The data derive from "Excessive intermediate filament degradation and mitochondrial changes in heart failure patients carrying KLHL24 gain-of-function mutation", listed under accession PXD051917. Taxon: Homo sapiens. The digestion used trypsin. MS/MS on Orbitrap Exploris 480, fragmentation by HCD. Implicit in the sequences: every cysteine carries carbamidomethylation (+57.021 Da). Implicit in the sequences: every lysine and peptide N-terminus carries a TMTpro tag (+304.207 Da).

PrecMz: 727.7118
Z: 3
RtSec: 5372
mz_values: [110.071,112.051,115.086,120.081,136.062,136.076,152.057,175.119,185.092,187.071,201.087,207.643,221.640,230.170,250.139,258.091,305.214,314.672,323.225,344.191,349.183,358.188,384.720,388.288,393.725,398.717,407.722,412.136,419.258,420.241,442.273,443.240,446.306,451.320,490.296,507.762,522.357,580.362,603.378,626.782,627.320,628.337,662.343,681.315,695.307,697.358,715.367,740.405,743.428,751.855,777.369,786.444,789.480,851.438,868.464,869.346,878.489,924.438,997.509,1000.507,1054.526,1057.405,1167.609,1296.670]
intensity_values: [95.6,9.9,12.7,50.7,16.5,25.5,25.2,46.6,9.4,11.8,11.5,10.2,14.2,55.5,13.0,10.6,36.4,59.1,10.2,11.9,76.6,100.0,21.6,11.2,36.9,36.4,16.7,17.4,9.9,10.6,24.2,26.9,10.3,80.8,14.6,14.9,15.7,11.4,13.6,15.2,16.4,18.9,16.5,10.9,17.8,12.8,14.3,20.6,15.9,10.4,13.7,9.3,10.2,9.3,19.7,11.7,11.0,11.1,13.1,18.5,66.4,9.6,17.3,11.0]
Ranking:
* HADSVAELGEQID[-18.0106]NLQR, 85%
* none of these, 15%
Modifications: dehydration on D13; Molecular formula: C86[13C]7H150N26[15N]2O32; Mass error: -0.5 ppm; Matched intensity: 52%; Bond coverage: 12 of 16; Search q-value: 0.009; Precursor neutral mass: 2180.114 Da; Residues whose order the peaks leave open: A2-D3, D13-Q16
Fragment matches:
m/z 110.07: H immonium
m/z 175.12: y1
m/z 187.07: int. AD
m/z 201.09: int. AE
m/z 221.64: b1^2
m/z 305.21: whole tag
m/z 314.67: b3^2
m/z 349.18: b4-H2O^2
m/z 358.19: b4^2
m/z 398.72: b5-H2O^2
m/z 407.72: b5^2
m/z 442.27: b1
m/z 443.24: b6^2
m/z 507.76: b7^2
m/z 627.32: y5
m/z 628.34: b3
m/z 697.36: b4-H2O
m/z 715.37: b4
m/z 740.41: y6
m/z 851.44: y7-NH3
m/z 868.46: y7
m/z 997.51: y8
m/z 1054.53: y9
m/z 1167.61: y10